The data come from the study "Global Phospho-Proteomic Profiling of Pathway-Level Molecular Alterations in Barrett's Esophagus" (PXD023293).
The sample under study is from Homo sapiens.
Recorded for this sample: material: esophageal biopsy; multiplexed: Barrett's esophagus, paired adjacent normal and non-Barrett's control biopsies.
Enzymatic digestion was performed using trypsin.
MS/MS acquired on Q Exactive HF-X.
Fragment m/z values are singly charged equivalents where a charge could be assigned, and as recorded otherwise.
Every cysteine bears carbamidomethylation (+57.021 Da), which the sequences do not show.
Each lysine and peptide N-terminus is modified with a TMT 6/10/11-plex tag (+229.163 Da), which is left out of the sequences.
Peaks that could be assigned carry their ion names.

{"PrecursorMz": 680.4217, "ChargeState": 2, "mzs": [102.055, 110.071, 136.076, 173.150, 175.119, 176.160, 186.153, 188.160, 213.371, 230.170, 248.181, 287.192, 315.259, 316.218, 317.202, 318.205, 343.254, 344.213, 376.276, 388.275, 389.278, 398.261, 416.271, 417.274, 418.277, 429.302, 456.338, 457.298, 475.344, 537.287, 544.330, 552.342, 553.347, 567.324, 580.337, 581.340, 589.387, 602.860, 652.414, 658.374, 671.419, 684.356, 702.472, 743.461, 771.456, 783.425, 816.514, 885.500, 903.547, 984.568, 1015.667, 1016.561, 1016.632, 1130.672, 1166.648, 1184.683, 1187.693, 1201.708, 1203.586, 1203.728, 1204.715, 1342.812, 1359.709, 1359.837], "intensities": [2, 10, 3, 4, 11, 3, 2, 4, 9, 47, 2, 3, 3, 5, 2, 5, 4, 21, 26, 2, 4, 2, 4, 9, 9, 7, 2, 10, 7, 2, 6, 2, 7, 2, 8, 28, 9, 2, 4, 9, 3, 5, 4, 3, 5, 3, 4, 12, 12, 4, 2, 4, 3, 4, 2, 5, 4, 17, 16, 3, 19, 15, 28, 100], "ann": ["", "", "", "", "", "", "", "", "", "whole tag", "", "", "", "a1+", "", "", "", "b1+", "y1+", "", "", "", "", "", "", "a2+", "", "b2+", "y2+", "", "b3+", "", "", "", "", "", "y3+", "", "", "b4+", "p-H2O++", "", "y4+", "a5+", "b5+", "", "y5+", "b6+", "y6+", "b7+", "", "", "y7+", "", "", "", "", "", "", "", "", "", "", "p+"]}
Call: NISNLNVK 99%
Mods: only the fixed ones | Mass error: +0.1 ppm | Matched intensity: 52% | Cleavages seen: 7 of 7 | From protein: Isoform 3 of Dystonin (DST, Q03001-3) | Protein positions: 2327-2334 | Species: Homo sapiens | Order not shown by the fragments: none